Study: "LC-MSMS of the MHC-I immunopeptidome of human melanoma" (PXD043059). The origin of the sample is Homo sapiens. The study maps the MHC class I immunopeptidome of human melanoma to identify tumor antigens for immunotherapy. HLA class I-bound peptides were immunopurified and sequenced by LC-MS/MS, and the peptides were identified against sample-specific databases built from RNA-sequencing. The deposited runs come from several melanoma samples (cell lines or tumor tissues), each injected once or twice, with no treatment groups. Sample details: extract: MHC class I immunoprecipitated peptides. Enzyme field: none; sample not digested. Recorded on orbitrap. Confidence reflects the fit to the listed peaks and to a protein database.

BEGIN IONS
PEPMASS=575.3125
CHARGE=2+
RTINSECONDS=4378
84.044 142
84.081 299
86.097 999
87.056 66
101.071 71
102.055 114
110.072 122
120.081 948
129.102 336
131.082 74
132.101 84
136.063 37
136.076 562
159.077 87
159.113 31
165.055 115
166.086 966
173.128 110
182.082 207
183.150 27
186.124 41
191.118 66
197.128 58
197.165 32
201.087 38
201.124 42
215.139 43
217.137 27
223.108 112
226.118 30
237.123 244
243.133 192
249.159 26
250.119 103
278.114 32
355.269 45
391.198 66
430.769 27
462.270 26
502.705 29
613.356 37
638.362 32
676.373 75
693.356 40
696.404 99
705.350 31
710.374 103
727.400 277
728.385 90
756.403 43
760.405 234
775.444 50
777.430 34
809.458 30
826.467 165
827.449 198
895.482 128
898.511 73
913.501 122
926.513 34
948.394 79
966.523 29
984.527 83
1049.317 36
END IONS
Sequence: KLLEENVSAF (0.99)
Precursor mass error: +2.4 ppm
Share of listed intensity explained: 59%
Bond coverage: 6 of 9
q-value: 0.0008
Source protein: Structural maintenance of chromosomes protein 4 (SMC4, Q9NTJ3)
Precursor neutral mass: 1148.610 Da
Order not fixed by the main ion series: K1-L3
Peak annotations: 84.044 (E-H2O immonium) | 84.081 (K-NH3 immonium) | 86.097 (L/I immonium) | 87.056 (N immonium) | 102.055 (E immonium) | 120.081 (F immonium) | 131.082 (SA-CO internal) | 159.077 (SA internal) | 166.086 (y1) | 215.139 (LE-CO internal) | 237.123 (y2) | 243.133 (LE internal) | 355.269 (b3) | 613.356 (b5) | 710.374 (b6-NH3) | 727.400 (b6) | 826.467 (b7) | 895.482 (b8-H2O) | 913.501 (b8) | 966.523 (b9-H2O) | 984.527 (b9)